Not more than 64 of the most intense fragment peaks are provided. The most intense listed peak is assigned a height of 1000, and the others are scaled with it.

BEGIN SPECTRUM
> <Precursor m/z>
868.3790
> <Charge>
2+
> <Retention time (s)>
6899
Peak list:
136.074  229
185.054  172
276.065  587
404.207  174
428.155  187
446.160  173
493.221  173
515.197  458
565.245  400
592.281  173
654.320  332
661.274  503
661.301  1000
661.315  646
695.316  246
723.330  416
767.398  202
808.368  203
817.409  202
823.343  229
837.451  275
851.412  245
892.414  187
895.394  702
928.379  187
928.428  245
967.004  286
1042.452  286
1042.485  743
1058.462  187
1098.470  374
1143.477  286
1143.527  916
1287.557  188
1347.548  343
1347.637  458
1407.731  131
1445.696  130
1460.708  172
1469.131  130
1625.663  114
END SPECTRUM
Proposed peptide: C[Carbamidomethyl]DLGFTFSFPC[Carbamidomethyl]EQK (0.99)
Modified residues: carbamidomethylation on C1 and carbamidomethylation on C11 | Formula: C77H110N18O24S2 | Monoisotopic mass: 1734.7382 Da | Precursor error: +3.0 ppm | Intensity explained: 35% | Cleavages seen: 7 of 13 | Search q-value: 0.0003 | From protein: Phosphotransferase (D915_000577, A0A4E0RNQ8) | Position in protein: 195-208 | Organism: Fasciola hepatica
Fragment annotation:
* 404.21 = y3
* 661.30 = y5
* 808.37 = y6
* 895.39 = y7
* 1042.45 = y8
* 1143.53 = y9
* 1460.71 = y12
* 276.07 = b2
* 928.38 = b8
* 428.16 = b4-H2O
* 823.34 = b7-H2O

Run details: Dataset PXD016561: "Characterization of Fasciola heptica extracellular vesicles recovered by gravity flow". Taxon: Fasciola hepatica. Digested with trypsin.